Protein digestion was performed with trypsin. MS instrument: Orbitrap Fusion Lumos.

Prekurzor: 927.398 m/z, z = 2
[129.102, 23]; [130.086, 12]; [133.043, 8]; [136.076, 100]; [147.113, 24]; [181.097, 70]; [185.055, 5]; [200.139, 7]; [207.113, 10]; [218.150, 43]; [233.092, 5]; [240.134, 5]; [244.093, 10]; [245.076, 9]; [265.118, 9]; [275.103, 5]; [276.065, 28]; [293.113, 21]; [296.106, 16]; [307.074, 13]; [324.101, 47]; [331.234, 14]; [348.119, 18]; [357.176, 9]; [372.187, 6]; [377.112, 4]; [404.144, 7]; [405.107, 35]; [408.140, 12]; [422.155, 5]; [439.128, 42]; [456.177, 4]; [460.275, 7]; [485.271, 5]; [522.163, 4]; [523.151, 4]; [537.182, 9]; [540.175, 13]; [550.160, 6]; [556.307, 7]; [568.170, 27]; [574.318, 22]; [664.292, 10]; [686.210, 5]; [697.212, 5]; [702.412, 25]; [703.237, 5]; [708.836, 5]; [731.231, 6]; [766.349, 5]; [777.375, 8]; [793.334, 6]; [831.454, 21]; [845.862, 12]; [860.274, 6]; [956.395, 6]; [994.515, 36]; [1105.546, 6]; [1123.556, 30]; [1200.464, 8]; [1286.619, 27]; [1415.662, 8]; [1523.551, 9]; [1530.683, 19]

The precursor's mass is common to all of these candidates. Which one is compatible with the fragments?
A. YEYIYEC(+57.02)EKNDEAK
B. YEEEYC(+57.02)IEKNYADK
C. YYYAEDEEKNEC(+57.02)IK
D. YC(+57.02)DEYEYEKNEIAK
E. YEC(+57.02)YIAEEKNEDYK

YC(+57.02)DEYEYEKNEIAK, listed as D. Per candidate, the matched b and y ions number 5 for A, 4 for B, 2 for C, 19 for D and 3 for E.

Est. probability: 99%
Fragment ions: {"136.076": "Y immonium", "324.101": "b2", "218.150": "y2", "439.128": "b3", "994.515": "y8", "405.107": "C(+57.02)DE internal", "1123.556": "y9", "276.065": "C(+57.02)D internal", "568.170": "b4", "1286.619": "y10", "702.412": "y6", "147.113": "y1", "129.102": "y1-H2O", "574.318": "y5", "831.454": "y7", "293.113": "EY internal", "1530.683": "y12", "296.106": "a2", "331.234": "y3", "540.175": "a4", "408.140": "DEY internal", "130.086": "y1-NH3", "845.862": "y13 2+", "244.093": "NE internal", "265.118": "EY-CO internal", "1523.551": "b11", "537.182": "DEYE internal", "245.076": "DE internal", "357.176": "NEI internal", "133.043": "C(cam) immonium", "1415.662": "y11", "200.139": "y2-H2O", "556.307": "y5-H2O", "404.144": "EYE-H2O internal", "460.275": "y4", "860.274": "b6", "731.231": "b5", "1105.546": "y9-H2O", "550.160": "b4-H2O", "372.187": "EKN internal", "485.271": "KNEI internal", "703.237": "a5", "422.155": "EYE internal", "275.103": "EY-H2O internal", "456.177": "YEY internal"}